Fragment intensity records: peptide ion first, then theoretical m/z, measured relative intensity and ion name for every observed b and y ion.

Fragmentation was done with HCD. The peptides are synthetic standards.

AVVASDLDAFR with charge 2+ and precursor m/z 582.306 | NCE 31
[171.113, 100.0] b2, [175.119, 6.0] y1, [270.181, 45.0] b3, [311.171, 2.0] y5^2, [322.187, 3.0] y2, [341.218, 9.0] b4, [393.224, 19.0] y3, [412.201, 2.0] y7^2,
[447.719, 1.0] y8^2, [497.254, 4.0] y9^2, [508.251, 14.0] y4, [621.336, 22.0] y5, [736.362, 19.0] y6, [823.394, 78.0] y7, [894.432, 89.0] y8, [993.500, 53.0] y9

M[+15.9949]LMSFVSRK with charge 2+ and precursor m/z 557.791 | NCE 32
[147.113, 13.0] y1, [261.127, 63.0] b2, [303.214, 3.0] y2, [318.695, 2.0] y5^2, [362.211, 4.0] y6^2, [390.246, 18.0] y3, [392.167, 40.0] b3, [427.731, 14.0] y7^2,
[479.199, 3.0] b4, [484.273, 5.0] y8^2, [489.314, 14.0] y4, [636.383, 28.0] y5, [723.415, 96.0] y6, [854.455, 100.0] y7, [967.539, 11.0] y8

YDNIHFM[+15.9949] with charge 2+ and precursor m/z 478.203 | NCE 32
[166.053, 80.0] y1, [279.098, 41.0] b2, [313.122, 40.0] y2, [393.140, 11.0] b3, [450.181, 100.0] y3, [563.265, 20.0] y4, [677.308, 44.0] y5, [792.334, 100.0] y6

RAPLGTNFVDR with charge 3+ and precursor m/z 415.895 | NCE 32
[163.103, 16.0] b3^2, [175.119, 73.0] y1, [195.111, 1.0] y3^2, [219.645, 2.0] b4^2, [228.146, 100.0] b2, [248.156, 2.0] b5^2, [268.645, 4.0] y4^2, [290.146, 73.0] y2,
[298.679, 3.0] b6^2, [325.198, 15.0] b3, [389.214, 90.0] y3, [429.235, 2.0] b8^2, [438.282, 59.0] b4, [495.304, 72.0] b5, [536.283, 65.0] y4, [596.352, 18.0] b6,
[650.326, 42.0] y5, [710.394, 28.0] b7, [751.373, 3.0] y6, [808.395, 6.0] y7, [857.463, 2.0] b8

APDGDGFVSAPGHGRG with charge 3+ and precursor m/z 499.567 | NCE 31
[169.097, 11.0] b2, [213.614, 9.0] y4^2, [242.125, 3.0] y5^2, [284.124, 4.0] b3, [289.162, 7.0] y3, [290.651, 83.0] y6^2, [326.170, 9.0] y7^2, [341.146, 1.0] b4,
[369.686, 7.0] y8^2, [419.220, 5.0] y9^2, [426.221, 8.0] y4, [456.173, 3.0] b5, [483.242, 19.0] y5, [492.754, 1.0] y10^2, [513.194, 3.0] b6, [521.265, 5.0] y11^2,
[578.778, 1.0] y12^2, [580.295, 100.0] y6, [607.289, 7.0] y13^2, [651.332, 12.0] y7, [660.262, 17.0] b7, [664.803, 13.0] y14^2, [713.329, 5.0] y15^2, [738.364, 35.0] y8,
[759.331, 6.0] b8, [837.433, 9.0] y9, [846.363, 5.0] b9, [917.400, 2.0] b10